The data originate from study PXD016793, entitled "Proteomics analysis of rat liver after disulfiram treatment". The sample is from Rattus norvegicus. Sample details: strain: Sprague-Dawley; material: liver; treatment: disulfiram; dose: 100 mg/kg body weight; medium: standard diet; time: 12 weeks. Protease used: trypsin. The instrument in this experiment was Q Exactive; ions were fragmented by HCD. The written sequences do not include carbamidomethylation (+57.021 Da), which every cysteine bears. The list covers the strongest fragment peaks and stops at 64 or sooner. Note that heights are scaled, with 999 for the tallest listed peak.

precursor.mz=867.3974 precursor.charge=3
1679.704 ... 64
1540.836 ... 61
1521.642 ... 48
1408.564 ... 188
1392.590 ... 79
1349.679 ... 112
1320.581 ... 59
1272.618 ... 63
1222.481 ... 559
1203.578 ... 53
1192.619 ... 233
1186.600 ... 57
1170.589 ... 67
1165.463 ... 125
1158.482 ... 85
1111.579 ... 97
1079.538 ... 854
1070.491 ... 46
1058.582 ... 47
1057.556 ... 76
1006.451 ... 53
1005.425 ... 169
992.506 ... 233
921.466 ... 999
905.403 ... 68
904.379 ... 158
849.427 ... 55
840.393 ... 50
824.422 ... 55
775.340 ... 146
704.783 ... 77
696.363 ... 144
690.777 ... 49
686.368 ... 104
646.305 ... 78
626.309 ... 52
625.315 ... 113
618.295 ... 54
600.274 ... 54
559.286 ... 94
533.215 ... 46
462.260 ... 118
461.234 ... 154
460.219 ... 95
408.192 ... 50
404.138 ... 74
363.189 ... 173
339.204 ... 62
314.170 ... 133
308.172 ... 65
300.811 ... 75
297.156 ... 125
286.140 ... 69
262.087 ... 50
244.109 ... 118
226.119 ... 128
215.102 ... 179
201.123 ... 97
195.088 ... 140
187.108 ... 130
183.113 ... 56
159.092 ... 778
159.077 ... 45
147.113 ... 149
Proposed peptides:
1. DM[Oxidation]NRLEETCGWLSAPQAYVSEK, probability 0.99
Molecular formula: C110H170N30O39S2
Calculated mass: 2599.1683 Da
Mass error: +0.8 ppm
Share of listed intensity explained: 77%
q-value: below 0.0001
From protein: 1,4-alpha-glucan branching enzyme (Gbe1, A0A0G2JTB2)
Location: 611-632
Precursor neutral mass: 2599.170 Da
Order taken from the database: D1-R4, S20-E21
Fragment assignments: 147.11 y1 +K | 363.19 y3 +SE | 462.26 y4 +V | 625.32 y5 +Y | 696.36 y6 +A | 824.42 y7 +Q | 921.47 y8 +P | 461.23 y8++ | 992.51 y9 +A | 1079.54 y10 +S | 1192.62 y11 +L | 533.22 b4 | 646.31 b5 +L | 775.34 b6 +E | 904.38 b7 +E | 1005.43 b8 +T | 1165.46 b9 +C | 1222.48 b10 +G | 1408.56 b11 +W | 704.78 b11++ | 1521.64 b12 +L | 1679.70 b14 +SA | 840.39 y15-NH3++ | 1158.48 b10-CH4SO | 159.08 SA internal | 183.11 LS-H2O internal | 187.11 VS internal | 201.12 LS internal | 226.12 PQ internal | 244.11 GW internal | 262.09 M[Oxidation]N internal | 297.16 APQ internal | 404.14 CGW internal | 460.22 PQAY internal | 559.29 PQAYV internal | 159.09 immonium W